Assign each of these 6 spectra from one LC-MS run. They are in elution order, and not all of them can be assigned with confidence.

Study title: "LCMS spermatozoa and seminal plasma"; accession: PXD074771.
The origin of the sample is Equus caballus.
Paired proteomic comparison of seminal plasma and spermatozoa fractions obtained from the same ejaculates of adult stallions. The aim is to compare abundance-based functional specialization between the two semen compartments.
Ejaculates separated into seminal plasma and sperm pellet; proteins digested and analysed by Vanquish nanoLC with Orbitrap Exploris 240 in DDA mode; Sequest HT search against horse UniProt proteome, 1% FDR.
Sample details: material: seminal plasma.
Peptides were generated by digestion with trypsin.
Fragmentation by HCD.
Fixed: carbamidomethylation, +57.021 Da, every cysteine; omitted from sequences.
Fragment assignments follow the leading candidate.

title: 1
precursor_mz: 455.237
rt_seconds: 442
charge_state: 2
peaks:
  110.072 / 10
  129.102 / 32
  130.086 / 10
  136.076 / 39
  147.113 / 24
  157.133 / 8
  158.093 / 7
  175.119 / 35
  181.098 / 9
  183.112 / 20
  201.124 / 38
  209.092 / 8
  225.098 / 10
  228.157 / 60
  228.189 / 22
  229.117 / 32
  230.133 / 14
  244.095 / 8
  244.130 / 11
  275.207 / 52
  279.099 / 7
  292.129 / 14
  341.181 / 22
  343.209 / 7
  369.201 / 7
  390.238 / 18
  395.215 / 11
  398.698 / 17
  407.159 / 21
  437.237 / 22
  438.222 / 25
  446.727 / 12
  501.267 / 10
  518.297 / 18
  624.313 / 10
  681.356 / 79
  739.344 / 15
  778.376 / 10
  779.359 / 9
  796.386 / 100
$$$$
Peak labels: 147.11 (y1), 275.21 (y2), 390.24 (y3), 518.30 (y4), 681.36 (y5), 341.18 (y5 2+), 796.39 (y6), 398.70 (y6 2+), 229.12 (b2), 129.10 (y1-H2O), 130.09 (y1-NH3), 501.27 (y4-NH3), 778.38 (y6-H2O), 779.36 (y6-NH3), 201.12 (a2), 446.73 (prec-NH3 2+), 244.10 (int QD), 244.13 (int DK), 279.10 (int DY), 292.13 (int YQ), 407.16 (int DYQ), 136.08 (imm(Y))
Sequence: LDYQDKK
How sure: 0.99
PTMs: none | Organism: Equus caballus | Stretches of unproven order: none

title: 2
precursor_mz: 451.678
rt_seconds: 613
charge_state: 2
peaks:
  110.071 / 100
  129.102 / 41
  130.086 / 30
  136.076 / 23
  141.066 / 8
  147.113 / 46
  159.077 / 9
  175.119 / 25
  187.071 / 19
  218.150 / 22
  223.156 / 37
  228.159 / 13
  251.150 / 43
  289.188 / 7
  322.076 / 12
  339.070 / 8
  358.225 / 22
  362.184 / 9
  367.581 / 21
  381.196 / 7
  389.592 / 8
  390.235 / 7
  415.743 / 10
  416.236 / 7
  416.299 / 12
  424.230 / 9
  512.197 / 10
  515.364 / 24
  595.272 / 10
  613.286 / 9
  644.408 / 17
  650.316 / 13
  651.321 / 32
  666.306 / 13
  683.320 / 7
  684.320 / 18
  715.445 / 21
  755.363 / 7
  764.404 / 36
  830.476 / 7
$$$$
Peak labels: 512.20 (b4), 110.07 (imm(H))
Sequence: HDCVPM(ox)Q
How sure: 0.60
Likely interfering peptide: HLEMTAAK (2+, m/z 450.73): 147.11 (y1), 218.15 (y2), 251.15 (b2), 289.19 (y3), 390.24 (y4), 650.32 (y6), 683.32 (b6)

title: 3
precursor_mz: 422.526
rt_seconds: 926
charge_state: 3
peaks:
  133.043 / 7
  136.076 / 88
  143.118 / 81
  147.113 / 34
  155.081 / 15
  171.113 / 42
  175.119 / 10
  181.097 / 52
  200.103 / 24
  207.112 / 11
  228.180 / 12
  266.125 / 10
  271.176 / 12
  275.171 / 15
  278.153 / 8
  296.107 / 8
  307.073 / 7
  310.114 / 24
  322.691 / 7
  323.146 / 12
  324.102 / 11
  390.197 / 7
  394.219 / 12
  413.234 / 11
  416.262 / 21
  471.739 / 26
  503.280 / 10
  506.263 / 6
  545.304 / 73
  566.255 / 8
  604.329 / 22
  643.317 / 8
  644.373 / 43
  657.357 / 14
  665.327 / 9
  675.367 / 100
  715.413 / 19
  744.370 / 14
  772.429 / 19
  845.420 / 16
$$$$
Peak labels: 147.11 (y1), 278.15 (y2), 506.26 (y4), 643.32 (y5), 744.37 (y6), 845.42 (y7), 471.74 (y8 2+), 324.10 (b2), 296.11 (a2), 566.26 (int PTTHE), 665.33 (int PTTHEV), 133.04 (imm(C(cam))), 136.08 (imm(Y))
Sequence: YCPTTHEVMK
How sure: 0.99
PTMs: only the fixed ones | Organism: Equus caballus | Stretches of unproven order: Y1-C2, E7-V8
Likely interfering peptide: AVATLDGAK (2+, m/z 423.24): 171.11 (b2), 275.17 (y3), 390.20 (y4), 503.28 (y5), 604.33 (y6), 675.37 (y7)

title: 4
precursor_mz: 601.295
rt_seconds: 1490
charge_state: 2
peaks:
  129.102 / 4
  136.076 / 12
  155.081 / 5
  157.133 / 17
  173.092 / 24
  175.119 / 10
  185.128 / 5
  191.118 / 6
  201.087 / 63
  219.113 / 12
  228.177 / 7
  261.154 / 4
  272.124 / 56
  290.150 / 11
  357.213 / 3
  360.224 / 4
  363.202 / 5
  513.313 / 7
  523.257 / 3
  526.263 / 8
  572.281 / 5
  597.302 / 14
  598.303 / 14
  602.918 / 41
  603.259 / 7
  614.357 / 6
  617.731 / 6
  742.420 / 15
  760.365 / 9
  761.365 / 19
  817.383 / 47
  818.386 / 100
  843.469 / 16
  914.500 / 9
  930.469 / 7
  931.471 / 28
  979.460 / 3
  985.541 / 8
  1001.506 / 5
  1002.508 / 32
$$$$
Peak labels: 175.12 (y1), 363.20 (y3), 526.26 (y4), 597.30 (y5), 760.37 (y6), 817.38 (y7), 930.47 (y8), 1001.51 (y9), 201.09 (b2), 272.12 (b3), 290.15 (y5-H2O 2+), 173.09 (a2), 157.13 (int AI-CO), 185.13 (int AI), 136.08 (imm(Y))
Sequence: AEAIGYAYSTR
How sure: 0.99
PTMs: none | Organism: Equus caballus | Stretches of unproven order: A1-E2, S9-T10

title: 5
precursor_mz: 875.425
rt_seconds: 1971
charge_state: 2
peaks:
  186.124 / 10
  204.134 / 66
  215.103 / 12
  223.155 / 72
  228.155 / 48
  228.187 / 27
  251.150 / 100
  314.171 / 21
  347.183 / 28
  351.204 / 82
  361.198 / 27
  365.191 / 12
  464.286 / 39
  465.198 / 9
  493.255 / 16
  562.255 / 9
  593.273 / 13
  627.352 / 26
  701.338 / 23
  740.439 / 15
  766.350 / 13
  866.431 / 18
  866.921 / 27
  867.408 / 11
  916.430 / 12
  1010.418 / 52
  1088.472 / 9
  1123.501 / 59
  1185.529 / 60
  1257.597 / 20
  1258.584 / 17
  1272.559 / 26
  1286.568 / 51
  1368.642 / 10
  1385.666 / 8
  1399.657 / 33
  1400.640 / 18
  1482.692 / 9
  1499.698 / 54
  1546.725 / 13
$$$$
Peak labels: 204.13 (y2), 351.20 (y3), 464.29 (y4), 627.35 (y5), 740.44 (y6), 1257.60 (y11), 1385.67 (y12), 1499.70 (y13), 251.15 (b2), 365.19 (b3), 493.26 (b4), 766.35 (b7), 1010.42 (b9), 1123.50 (b10), 562.26 (b10 2+), 1286.57 (b11), 1399.66 (b12), 1546.73 (b13), 186.12 (y2-H2O), 1368.64 (y12-NH3), 1482.69 (y13-NH3), 347.18 (b3-H2O), 223.16 (a2), 866.43 (prec-H2O 2+), 866.92 (prec-NH3 2+)
Sequence: HLNQGTDEDIYLFGK
How sure: 0.99
PTMs: none | Organism: Equus caballus | Stretches of unproven order: H1-L2, G5-D7, E8-D9, G14-K15

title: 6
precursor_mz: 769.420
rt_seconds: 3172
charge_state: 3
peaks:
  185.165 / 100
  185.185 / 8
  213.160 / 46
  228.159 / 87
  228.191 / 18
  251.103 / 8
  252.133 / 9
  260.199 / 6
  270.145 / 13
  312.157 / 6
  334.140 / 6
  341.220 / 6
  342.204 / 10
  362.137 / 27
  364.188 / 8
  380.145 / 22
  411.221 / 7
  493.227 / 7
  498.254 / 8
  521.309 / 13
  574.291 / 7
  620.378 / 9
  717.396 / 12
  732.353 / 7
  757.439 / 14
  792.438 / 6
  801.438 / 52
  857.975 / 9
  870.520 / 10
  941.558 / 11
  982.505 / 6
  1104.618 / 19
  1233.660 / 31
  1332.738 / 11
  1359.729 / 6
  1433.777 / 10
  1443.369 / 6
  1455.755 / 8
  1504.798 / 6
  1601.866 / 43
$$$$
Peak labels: 260.20 (y2), 521.31 (y4), 620.38 (y5), 757.44 (y6), 870.52 (y7), 941.56 (y8), 1104.62 (y9), 1233.66 (y10), 1332.74 (y11), 1433.78 (y12), 717.40 (y12 2+), 1504.80 (y13), 1601.87 (y14), 801.44 (y14 2+), 857.98 (y15 2+), 213.16 (b2), 342.20 (b3), 792.44 (y14-H2O 2+), 411.22 (b4-H2O), 574.29 (b5-H2O), 185.17 (a2), 251.10 (int SY), 252.13 (int PAT-H2O), 270.15 (int PAT), 362.14 (int ESY-H2O), 364.19 (int SYL), 380.15 (int ESY), 493.23 (int IESY), 498.25 (int PATVE)
Sequence: VIESYLPATVEYALHVFNLK
How sure: 0.99
PTMs: none | Organism: Equus caballus | Stretches of unproven order: V1-I2, S4-Y5, F17-N18, L19-K20